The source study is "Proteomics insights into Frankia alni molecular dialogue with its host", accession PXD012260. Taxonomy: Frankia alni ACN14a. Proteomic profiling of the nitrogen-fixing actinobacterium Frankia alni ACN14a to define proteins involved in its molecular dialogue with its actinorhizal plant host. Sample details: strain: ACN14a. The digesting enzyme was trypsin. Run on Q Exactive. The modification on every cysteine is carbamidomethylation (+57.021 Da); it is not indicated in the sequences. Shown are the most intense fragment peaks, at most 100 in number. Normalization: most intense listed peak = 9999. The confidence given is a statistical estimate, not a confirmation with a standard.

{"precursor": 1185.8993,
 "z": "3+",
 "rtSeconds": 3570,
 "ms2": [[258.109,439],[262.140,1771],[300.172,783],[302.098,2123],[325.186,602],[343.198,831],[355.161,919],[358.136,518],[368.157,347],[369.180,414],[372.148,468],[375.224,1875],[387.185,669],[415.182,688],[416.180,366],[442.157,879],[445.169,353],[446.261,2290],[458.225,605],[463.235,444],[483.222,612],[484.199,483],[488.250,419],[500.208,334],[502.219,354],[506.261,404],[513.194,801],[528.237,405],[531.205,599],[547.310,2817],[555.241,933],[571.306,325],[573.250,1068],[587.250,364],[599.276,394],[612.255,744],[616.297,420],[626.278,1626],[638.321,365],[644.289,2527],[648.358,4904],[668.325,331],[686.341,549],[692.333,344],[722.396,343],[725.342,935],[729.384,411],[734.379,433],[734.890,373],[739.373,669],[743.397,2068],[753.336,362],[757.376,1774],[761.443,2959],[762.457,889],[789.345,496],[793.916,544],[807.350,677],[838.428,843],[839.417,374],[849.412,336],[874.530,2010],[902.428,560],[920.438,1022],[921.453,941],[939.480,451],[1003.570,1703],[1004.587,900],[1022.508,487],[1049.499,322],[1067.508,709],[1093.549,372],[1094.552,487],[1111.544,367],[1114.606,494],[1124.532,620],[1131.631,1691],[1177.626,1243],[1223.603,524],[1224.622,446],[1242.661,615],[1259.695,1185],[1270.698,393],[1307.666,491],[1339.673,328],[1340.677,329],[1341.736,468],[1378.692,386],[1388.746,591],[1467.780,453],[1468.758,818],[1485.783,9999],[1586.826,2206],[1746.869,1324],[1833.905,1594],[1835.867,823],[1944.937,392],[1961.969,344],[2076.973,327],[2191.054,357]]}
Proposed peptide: ADDISAALYFGVAANDQSCTPEQQELLTTALDK [0.99]
Monoisotopic mass: 3554.6723 Da
Mass error: +1.1 ppm
Cleavages seen: 28 of 32
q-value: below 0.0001
Protein match: Carboxymethylenebutenolidase (FRAAL0697, Q0RST8)
Taxon: Frankia alni
Measured neutral mass: 3554.676 Da
Order not fixed by the main ion series: A1-D3, D32-K33
Peak labels:
internal EQ	258.109
y2	262.140
b3	302.098
internal ISAA	343.198
internal PEQ	355.161
internal NDQ	358.136
y3	375.224
a4	387.185
b4	415.182
internal NDQS	445.169
y4	446.261
internal PEQQ	483.222
b5-18	484.199
b5	502.219
y5	547.310
b6-18	555.241
b6	573.250
a7	616.297
b7-18	626.278
b7	644.289
y6	648.358
a8	729.384
y13-18^2	734.379
y13-17^2	734.890
b8-18	739.373
y13^2	743.397
b8	757.376
y7	761.443
y14^2	793.916
y8	874.530
b9-18	902.428
b9	920.438
y9	1003.570
b10-18	1049.499
b10	1067.508
y10-17	1114.606
b11	1124.532
y10	1131.631
b12	1223.603
y11-17	1242.661
y11	1259.695
y12	1388.746
y13-18	1467.780
y13-17	1468.758
y13	1485.783
y14	1586.826
y15	1746.869
y16	1833.905
y17-17	1944.937
y17	1961.969
y18	2076.973
y19	2191.054